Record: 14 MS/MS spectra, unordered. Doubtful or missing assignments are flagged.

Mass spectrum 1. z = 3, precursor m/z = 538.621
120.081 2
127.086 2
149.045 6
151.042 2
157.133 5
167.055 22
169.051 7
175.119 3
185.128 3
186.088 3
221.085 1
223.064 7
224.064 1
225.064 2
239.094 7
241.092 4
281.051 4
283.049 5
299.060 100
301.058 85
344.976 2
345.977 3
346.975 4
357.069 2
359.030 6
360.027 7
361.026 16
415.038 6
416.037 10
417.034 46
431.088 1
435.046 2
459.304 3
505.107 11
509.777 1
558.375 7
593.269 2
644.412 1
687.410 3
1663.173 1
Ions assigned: 175.119 (y(1)), 459.304 (y(3)), 558.375 (y(4)), 687.410 (y(5)), 185.128 (b(2)), 157.133 (a(2))
Putative peptide: ALEEANADLEVK(carb)IR - 40%

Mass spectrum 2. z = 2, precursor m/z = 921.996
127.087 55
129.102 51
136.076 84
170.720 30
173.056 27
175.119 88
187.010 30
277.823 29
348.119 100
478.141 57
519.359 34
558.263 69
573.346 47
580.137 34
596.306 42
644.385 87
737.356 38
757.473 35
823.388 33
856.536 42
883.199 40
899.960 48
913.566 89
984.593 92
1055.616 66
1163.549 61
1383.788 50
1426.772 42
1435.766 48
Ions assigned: 175.119 (y(1)), 573.346 (y(4)), 644.385 (y(5)), 757.473 (y(6)), 856.536 (y(7)), 913.566 (y(8)), 984.593 (y(9)), 1426.772 (y(14)), 596.306 (b(7)-CH4SO)
Putative peptide: IGVM(ox)GGEQAAGVLAQVK(carb)R - 85%
Molecular formula: C77H135N25O25S; Calculated mass: 1841.9782 Da; Bonds covered: 8 of 17; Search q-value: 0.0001

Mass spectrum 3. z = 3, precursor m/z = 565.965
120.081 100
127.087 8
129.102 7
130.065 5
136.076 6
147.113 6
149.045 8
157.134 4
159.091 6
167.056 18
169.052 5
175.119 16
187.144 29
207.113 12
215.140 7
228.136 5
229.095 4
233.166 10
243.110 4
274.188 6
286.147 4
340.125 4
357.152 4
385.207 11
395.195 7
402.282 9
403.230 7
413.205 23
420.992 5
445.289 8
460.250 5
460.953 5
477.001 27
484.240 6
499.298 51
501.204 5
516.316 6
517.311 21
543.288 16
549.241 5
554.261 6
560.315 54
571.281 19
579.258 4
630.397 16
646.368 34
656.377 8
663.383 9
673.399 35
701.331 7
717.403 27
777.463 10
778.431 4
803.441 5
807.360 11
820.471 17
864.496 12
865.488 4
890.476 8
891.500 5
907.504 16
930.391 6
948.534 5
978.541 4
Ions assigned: 175.119 (y(1)), 274.188 (y(2)), 445.289 (y(3)), 560.315 (y(4)), 673.399 (y(5)), 820.471 (y(6)), 907.504 (y(7)), 978.541 (y(8)), 215.140 (b(2)), 571.281 (b(5)), 543.288 (y(4)-NH3), 656.377 (y(5)-NH3), 803.441 (y(6)-NH3), 890.476 (y(7)-NH3), 554.261 (b(5)-NH3), 701.331 (b(6)-NH3), 187.144 (a(2)), 228.136 (internal LN), 229.095 (internal NN), 243.110 (internal NQ), 357.152 (internal NNQ), 120.081 (imm(F))
Putative peptide: TLNNQFASFIDK(carb)VR - 90%
Molecular formula: C75H118N22O23; Calculated mass: 1694.8740 Da; Bonds covered: 10 of 13; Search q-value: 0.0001

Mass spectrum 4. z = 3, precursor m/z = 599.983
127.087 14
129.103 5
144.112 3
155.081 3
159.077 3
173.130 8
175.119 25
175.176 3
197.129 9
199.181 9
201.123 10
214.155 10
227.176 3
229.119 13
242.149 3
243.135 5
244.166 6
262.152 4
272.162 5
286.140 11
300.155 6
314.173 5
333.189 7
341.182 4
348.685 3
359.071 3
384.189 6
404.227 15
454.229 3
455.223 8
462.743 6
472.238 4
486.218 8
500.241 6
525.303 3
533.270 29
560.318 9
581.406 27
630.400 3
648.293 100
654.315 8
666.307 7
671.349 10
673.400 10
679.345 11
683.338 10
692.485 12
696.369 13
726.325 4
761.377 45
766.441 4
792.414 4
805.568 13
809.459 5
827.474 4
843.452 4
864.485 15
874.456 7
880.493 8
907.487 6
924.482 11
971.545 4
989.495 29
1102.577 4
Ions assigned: 175.119 (y(1)), 262.152 (y(2)), 333.189 (y(3)), 404.227 (y(4)), 533.270 (y(5)), 648.293 (y(6)), 761.377 (y(7)), 874.456 (y(8)), 989.495 (y(9)), 1102.577 (y(10)), 242.149 (b(2)), 454.229 (b(4)), 696.369 (b(6)), 348.685 (b(6)^2), 809.459 (b(7)), 924.482 (b(8)), 462.743 (b(8)^2), 679.345 (b(6)-NH3), 214.155 (a(2)), 159.077 (internal AS), 199.181 (internal LI-CO), 201.123 (internal ID-CO), 227.176 (internal LI), 229.119 (internal ID), 300.155 (internal AID), 384.189 (internal PDK(carb)), 455.223 (internal PDK(carb)A), 683.338 (internal PDK(carb)AID)
Putative peptide: QLPDK(carb)AIDLIDEAASR - 90%
Molecular formula: C76H128N22O28; Calculated mass: 1796.9268 Da; Bonds covered: 12 of 15; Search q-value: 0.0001; Taxon: Pseudomonas aeruginosa

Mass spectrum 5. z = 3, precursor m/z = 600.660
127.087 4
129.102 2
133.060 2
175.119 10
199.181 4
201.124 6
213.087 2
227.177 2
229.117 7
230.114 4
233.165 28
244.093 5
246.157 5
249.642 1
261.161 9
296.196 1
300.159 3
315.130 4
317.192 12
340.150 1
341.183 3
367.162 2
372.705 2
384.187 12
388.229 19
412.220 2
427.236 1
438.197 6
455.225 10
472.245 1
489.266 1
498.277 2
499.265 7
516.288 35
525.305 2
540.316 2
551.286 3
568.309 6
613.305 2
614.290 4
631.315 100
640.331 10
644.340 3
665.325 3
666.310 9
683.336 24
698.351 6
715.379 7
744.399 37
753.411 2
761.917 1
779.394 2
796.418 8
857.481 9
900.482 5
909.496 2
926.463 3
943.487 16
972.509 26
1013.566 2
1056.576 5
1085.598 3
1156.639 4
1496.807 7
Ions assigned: 175.119 (y(1)), 246.157 (y(2)), 317.192 (y(3)), 388.229 (y(4)), 516.288 (y(5)), 631.315 (y(6)), 744.399 (y(7)), 372.705 (y(7)^2), 857.481 (y(8)), 972.509 (y(9)), 1085.598 (y(10)), 1156.639 (y(11)), 261.161 (b(2)), 644.340 (b(5)), 715.379 (b(6)), 943.487 (b(8)), 472.245 (b(8)^2), 1056.576 (b(9)), 499.265 (y(5)-NH3), 613.305 (y(6)-H2O), 614.290 (y(6)-NH3), 455.225 (b(4)-H2O), 698.351 (b(6)-NH3), 926.463 (b(8)-NH3), 233.165 (a(2)), 900.482 (p^2), 199.181 (internal LI-CO), 201.124 (internal ID-CO), 213.087 (internal PD), 227.177 (internal LI), 229.117 (internal ID), 244.093 (internal DQ), 315.130 (internal DQA), 384.187 (internal PDK(carb)), 568.309 (internal PDK(carb)AI), 683.336 (internal PDK(carb)AID)
Putative peptide: FLPDK(carb)AIDLIDQAAAR - 85%
Molecular formula: C80H130N22O25; Calculated mass: 1798.9577 Da; Bonds covered: 12 of 15

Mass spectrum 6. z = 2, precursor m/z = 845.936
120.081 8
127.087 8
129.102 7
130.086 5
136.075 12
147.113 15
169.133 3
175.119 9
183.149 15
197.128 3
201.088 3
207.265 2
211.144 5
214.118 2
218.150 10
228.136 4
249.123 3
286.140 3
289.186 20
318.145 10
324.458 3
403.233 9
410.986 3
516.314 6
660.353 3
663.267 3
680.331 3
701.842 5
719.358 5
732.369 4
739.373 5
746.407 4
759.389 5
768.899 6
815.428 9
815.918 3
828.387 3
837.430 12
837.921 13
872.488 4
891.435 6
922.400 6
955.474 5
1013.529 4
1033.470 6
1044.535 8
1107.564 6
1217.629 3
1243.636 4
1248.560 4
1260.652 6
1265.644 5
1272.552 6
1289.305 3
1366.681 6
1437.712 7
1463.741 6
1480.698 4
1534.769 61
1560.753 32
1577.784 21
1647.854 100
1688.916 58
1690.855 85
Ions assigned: 147.113 (y(1)), 218.150 (y(2)), 289.186 (y(3)), 516.314 (y(5)), 1260.652 (y(11)), 1577.784 (y(14)), 211.144 (b(2)), 701.842 (b(12)^2), 129.102 (y(1)-H2O), 130.086 (y(1)-NH3), 1013.529 (y(9)-NH3), 1560.753 (y(14)-NH3), 183.149 (a(2)), 837.430 (p-NH3^2), 1690.855 (p), 318.145 (internal PGY), 663.267 (internal PGYTED), 136.075 (imm(Y))
Putative peptide: LPGYTEDEK(carb)VNIAAK - 80%

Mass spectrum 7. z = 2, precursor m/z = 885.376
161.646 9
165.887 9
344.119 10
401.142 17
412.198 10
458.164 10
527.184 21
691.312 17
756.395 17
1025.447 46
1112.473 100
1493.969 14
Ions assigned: 691.312 (y(9)), 1025.447 (y(13)), 1112.473 (y(14)), 344.119 (b(5)), 401.142 (b(6)), 458.164 (b(7)), 527.184 (b(8)-H2O)
Putative peptide: (fo)-GGSGGGGSISGGGYGSGGGSGGR - 30%; or GGS(fo)GGGGSISGGGYGSGGGSGGR - 10%
The peaks do not settle the modification site.

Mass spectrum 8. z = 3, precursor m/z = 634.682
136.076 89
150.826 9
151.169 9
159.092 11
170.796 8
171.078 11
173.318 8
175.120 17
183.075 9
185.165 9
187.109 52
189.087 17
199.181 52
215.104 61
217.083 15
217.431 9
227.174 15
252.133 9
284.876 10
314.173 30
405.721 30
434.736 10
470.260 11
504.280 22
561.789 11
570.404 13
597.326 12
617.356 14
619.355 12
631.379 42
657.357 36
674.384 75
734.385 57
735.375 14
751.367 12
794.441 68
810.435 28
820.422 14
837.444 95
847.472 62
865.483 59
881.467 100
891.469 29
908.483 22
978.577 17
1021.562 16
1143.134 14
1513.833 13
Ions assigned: 504.280 (y(4)), 617.356 (y(5)), 674.384 (y(6)), 837.444 (y(7)), 908.483 (y(8)), 1021.562 (y(9)), 227.174 (b(2)), 470.260 (b(4)), 810.435 (b(8)), 881.467 (b(9)), 657.357 (y(6)-NH3), 820.422 (y(7)-NH3), 891.469 (y(8)-NH3), 199.181 (a(2)), 136.076 (imm(Y))
Putative peptide: IINEPTAAALAYGLDK(carb)AK - 75%; or IINEPTAAALAYGLDKAK(carb) - 10%
The peaks do not settle the modification site.
Taxon: Pseudomonas aeruginosa

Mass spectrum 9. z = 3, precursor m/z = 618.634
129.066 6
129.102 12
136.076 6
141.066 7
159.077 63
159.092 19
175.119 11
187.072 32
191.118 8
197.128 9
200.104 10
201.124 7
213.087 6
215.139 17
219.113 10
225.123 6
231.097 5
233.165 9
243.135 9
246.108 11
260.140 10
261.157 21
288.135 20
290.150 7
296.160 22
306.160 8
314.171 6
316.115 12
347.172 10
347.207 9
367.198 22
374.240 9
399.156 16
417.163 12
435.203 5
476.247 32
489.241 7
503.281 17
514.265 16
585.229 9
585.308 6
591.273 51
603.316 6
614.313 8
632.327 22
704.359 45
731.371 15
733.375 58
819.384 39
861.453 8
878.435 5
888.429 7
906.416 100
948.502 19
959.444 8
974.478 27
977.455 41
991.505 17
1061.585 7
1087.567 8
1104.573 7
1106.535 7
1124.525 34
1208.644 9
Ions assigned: -
Putative peptide: no confident match

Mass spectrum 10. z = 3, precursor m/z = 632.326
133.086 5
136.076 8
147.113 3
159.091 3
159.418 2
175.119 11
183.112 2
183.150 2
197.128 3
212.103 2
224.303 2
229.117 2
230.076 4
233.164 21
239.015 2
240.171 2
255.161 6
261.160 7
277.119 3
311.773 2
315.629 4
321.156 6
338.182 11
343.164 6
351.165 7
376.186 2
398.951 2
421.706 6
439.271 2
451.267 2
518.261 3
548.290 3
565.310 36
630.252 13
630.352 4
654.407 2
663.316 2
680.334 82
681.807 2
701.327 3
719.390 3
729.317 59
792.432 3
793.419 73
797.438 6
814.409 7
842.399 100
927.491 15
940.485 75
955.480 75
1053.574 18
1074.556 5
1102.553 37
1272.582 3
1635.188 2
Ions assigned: 175.119 (y(1)), 338.182 (y(2)), 451.267 (y(3)), 565.310 (y(4)), 680.334 (y(5)), 793.419 (y(6)), 940.485 (y(7)), 1053.574 (y(8)), 797.438 (y(13)^2), 630.252 (b(5)), 315.629 (b(5)^2), 729.317 (b(6)), 842.399 (b(7)), 421.706 (b(7)^2), 955.480 (b(8)), 1102.553 (b(9)), 321.156 (y(2)-NH3), 663.316 (y(5)-NH3), 814.409 (a(7)), 927.491 (a(8)), 1074.556 (a(9)), 229.117 (internal ID), 230.076 (internal DN), 233.164 (internal LF-CO), 261.160 (internal LF), 343.164 (internal IDN), 376.186 (internal FID), 136.076 (imm(Y))
Putative peptide: D(cam)EGRDVLLFIDNIYR - 20%; or DE(cam)GRDVLLFIDNIYR - 20%; or DEGRD(cam)VLLFIDNIYR - 20%; or (cam)-DEGRDVLLFIDNIYR - 15%
The peaks do not settle the modification site.

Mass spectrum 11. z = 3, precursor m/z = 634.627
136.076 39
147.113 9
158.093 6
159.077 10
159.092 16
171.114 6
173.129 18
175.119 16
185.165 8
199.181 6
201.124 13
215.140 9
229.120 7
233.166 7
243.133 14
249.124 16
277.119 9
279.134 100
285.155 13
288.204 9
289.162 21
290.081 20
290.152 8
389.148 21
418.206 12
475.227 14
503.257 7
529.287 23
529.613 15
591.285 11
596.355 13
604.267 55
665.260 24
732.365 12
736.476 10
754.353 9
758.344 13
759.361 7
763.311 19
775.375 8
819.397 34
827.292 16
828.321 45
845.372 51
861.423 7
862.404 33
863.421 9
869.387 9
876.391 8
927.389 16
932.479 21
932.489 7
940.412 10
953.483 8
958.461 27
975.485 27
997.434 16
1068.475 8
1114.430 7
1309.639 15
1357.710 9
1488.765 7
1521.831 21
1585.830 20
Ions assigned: 175.119 (y(1)), 289.162 (y(3)), 418.206 (y(4)), 862.404 (y(7)), 975.485 (y(8)), 277.119 (b(2)), 665.260 (b(5)), 828.321 (b(6)), 927.389 (b(7)), 158.093 (y(1)-NH3), 758.344 (y(6)-NH3), 845.372 (y(7)-NH3), 958.461 (y(8)-NH3), 869.387 (y(14)-NH3^2), 249.124 (a(2)), 389.148 (internal C(cam)EV), 136.076 (imm(Y))
Putative peptide: FEC(cam)EVYVLSK(succ)EEGGR - 90%
Molecular formula: C82H124N20O30S; Calculated mass: 1900.8513 Da; Bonds covered: 8 of 14; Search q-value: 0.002; Taxon: Pseudomonas aeruginosa

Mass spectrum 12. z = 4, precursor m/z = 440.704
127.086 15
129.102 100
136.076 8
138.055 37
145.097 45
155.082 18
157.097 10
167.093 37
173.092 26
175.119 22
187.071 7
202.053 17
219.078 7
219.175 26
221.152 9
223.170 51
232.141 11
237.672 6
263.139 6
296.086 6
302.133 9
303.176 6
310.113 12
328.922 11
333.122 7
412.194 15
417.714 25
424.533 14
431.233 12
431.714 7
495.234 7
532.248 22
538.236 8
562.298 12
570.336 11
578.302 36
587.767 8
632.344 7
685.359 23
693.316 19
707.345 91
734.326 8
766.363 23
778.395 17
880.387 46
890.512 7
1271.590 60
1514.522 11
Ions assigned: 175.119 (y(1)), 232.141 (y(2)), 532.248 (y(6)), 412.194 (y(8)^2), 538.236 (y(10)^2), 587.767 (y(11)^2), 1271.590 (y(12)), 424.533 (y(12)^3), 693.316 (y(13)^2), 157.097 (b(2)), 129.102 (a(2)), 333.122 (internal AM(ox)N)
Putative peptide: GVAM(ox)NPVDHPH(cam)GGGEGR - 35%; or GVAM(ox)NPVDH(cam)PHGGGEGR - 20%; or GVAM(ox)NPVD(cam)HPHGGGEGR - 10%; or GVAM(ox)NPVDHPHGGGE(cam)GR - 5%
The peaks do not settle the modification site.

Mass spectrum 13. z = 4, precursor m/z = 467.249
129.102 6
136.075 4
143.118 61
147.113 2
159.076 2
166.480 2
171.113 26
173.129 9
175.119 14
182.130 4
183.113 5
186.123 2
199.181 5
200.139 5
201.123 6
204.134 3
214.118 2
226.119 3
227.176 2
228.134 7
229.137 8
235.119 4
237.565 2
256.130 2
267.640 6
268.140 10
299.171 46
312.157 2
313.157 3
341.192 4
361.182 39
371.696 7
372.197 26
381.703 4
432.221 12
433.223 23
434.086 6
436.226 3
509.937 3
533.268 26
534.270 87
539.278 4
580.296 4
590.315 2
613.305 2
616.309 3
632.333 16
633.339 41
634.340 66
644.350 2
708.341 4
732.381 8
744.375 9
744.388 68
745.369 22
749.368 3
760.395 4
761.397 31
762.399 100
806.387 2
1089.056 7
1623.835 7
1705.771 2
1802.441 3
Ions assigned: 147.113 (y(1)), 204.134 (y(2)), 341.192 (y(3)), 749.368 (y(7)), 1623.835 (y(15)), 267.640 (b(4)^2), 633.339 (b(5)), 129.102 (y(1)-H2O), 186.123 (y(2)-H2O), 226.119 (b(2)-NH3)
Putative peptide: NKPH(cam)VNVGTIGHVDHGK - 25%; or NKPHVNVGTIGH(cam)VDHGK - 5%
The peaks do not settle the modification site.

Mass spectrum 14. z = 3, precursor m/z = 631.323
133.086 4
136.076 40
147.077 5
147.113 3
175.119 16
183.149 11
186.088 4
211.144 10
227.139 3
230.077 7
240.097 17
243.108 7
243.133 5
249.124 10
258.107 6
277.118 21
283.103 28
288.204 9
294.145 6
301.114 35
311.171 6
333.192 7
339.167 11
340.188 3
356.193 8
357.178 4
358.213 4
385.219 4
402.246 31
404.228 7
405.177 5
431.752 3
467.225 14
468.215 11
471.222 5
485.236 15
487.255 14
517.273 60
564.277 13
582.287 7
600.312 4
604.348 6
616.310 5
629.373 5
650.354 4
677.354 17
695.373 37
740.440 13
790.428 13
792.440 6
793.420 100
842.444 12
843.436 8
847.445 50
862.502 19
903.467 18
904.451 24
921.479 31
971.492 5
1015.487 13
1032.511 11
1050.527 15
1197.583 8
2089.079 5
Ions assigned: 175.119 (y(1)), 288.204 (y(2)), 402.246 (y(3)), 517.273 (y(4)), 793.420 (y(6)), 921.479 (y(7)), 1050.527 (y(8)), 1197.583 (y(9)), 243.108 (b(2)), 356.193 (b(3)), 485.236 (b(4)), 582.287 (b(5)), 695.373 (b(6)), 842.444 (b(7)), 971.492 (b(8)), 385.219 (y(3)-NH3), 904.451 (y(7)-NH3), 1032.511 (y(8)-H2O), 339.167 (b(3)-NH3), 467.225 (b(4)-H2O), 468.215 (b(4)-NH3), 564.277 (b(5)-H2O), 677.354 (b(6)-H2O), 183.149 (internal PL-CO), 211.144 (internal PL), 230.077 (internal N(deam)N), 240.097 (internal EQ-H2O), 243.133 (internal LE), 249.124 (internal FE-CO), 258.107 (internal EQ), 277.118 (internal FE), 340.188 (internal LEP), 357.178 (internal NLE), 358.213 (internal PLF), 405.177 (internal FEQ), 487.255 (internal EPLF), 136.076 (imm(Y))
Putative peptide: QNLEPLFEQYIN(deam)NLR - 99%
Molecular formula: C85H130N22O27; Calculated mass: 1890.9476 Da; Bonds covered: 12 of 14

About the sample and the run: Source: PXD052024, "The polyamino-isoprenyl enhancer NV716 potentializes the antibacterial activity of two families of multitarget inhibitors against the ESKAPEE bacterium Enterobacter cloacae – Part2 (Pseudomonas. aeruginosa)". The sample was prepared from Pseudomonas aeruginosa BWHPSA046. For digestion, trypsin was used. The mass spectrometer was Q Exactive Plus. Fragment peaks have been charge-reduced to 1+ wherever their charge could be determined.